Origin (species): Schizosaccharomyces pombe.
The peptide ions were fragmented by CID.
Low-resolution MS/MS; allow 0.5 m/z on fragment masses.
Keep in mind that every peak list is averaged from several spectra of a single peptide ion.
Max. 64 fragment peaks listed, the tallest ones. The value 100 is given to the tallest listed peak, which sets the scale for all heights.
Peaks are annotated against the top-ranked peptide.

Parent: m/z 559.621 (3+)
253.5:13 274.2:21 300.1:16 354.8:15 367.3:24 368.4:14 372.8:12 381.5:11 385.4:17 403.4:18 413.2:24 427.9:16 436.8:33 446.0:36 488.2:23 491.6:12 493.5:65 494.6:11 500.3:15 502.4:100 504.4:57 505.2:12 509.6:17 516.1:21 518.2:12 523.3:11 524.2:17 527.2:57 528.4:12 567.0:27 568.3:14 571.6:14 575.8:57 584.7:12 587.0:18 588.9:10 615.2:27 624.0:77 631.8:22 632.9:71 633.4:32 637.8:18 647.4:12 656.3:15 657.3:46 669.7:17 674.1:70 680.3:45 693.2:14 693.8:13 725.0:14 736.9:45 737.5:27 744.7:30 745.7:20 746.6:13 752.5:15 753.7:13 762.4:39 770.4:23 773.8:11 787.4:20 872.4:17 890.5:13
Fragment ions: 502.4 -> y8++ | 632.9 -> y10++ | 527.2 -> b5+ | 575.8 -> y9++ | 504.4 -> y4+ | 762.4 -> y6+ | 446.0 -> y7++ | 633.4 -> y5+ | 413.2 -> b4+ | 274.2 -> y2+ | 787.4 -> b7+ | 403.4 -> y3+ | 637.8 -> b11++ | 300.1 -> b3+ | 656.3 -> b6-H2O+ | 890.5 -> y7+ | 505.2 -> y4+ 13C
Best match: ADLLNFLQEETEVR (99%)
Mods: none
Formula: C73H117N19O26
Calculated monoisotopic mass: 1675.8417 Da
Intensity explained: 37%
Bond coverage: 10 of 13
Taxon: Schizosaccharomyces pombe
Residues whose order the peaks leave open: A1-L3, V13-R14